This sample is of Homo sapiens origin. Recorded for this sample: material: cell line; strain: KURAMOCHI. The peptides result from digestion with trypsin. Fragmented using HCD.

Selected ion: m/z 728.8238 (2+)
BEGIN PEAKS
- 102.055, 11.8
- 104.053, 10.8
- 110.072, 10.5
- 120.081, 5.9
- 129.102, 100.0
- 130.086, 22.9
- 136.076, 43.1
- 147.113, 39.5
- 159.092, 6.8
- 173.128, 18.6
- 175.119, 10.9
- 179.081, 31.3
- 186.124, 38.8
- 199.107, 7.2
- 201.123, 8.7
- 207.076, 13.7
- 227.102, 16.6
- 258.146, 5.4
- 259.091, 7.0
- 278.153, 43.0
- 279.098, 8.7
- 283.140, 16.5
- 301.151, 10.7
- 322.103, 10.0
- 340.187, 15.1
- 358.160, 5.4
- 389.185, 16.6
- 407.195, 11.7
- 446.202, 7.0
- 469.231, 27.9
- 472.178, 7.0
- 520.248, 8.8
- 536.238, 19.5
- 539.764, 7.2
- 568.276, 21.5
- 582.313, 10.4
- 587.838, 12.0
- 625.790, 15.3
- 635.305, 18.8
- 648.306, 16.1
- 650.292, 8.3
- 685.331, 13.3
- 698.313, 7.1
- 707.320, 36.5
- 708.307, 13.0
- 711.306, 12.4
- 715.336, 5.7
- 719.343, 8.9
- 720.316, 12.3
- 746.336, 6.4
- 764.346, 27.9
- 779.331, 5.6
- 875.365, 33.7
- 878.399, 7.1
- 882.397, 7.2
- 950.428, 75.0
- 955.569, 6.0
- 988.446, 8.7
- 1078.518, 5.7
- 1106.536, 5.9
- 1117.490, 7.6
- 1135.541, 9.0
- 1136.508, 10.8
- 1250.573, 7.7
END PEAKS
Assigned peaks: y1 = 147.113, y2 = 278.153, y3 = 407.195, y4 = 536.238, y5 = 635.305, y6 = 764.346, y7 = 950.428, y8 = 1078.518, y8²⁺ = 539.764, y9 = 1135.541, y9²⁺ = 568.276, y10 = 1250.573, y10²⁺ = 625.790, b1 = 207.076, b2 = 322.103, y1-H2O = 129.102, y1-NH3 = 130.086, y3-H2O = 389.185, y6-H2O = 746.336, a1 = 179.081, parent-NH3²⁺ = 720.316, internal GK = 186.124, internal EE = 259.091, internal DGK = 301.151, internal EVE = 358.160, imm E = 102.055, imm M = 104.053, imm Y = 136.076, imm W = 159.092
Interpretation: (carb)-YDGKWEVEEMK
Confidence: secure
Calculated monoisotopic mass: 1455.6340 Da | Precursor error: -0.7 ppm